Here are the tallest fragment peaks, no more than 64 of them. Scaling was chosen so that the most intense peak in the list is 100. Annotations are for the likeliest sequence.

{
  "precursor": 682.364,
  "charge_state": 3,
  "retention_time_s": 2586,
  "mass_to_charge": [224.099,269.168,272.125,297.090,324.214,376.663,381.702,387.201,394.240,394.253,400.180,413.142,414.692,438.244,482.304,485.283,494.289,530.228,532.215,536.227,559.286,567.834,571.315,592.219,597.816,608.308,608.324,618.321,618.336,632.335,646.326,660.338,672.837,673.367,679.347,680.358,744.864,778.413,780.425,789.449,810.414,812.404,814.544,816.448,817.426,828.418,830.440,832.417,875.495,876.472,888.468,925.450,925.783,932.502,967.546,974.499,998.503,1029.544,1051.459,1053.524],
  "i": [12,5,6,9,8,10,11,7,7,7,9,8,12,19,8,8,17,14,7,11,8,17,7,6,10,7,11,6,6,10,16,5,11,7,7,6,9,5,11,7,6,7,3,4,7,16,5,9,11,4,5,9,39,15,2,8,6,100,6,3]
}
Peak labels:
608.308 y6
679.347 y7
778.413 y8
438.244 y9^2
932.502 y10
1029.544 y11
646.326 b6
876.472 y19-H2O^2
530.228 b5-NH3
828.418 b8-H2O
618.321 a6
272.125 internal GVD
559.286 internal PVASGF
Peptide candidates: {"QFGVDVISVAPGPVASGFAAR": 0.90}
Mods: none
Elemental formula: C93H145N25O27
Calculated mass: 2044.0742 Da
Matched intensity: 36%
Backbone bonds with an ion: 7 of 20
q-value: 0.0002
From protein: Short chain dehydrogenase (CCNA_02422, A0A0H3CAL7)
Location: 181-201

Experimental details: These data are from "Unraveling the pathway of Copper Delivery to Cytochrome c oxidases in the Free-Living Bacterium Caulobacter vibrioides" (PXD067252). Derived from Caulobacter vibrioides NA1000. Recorded for this sample: strain: NA1000; material: whole cells. enzyme=trypsin. For these measurements the instrument was timsTOF Pro.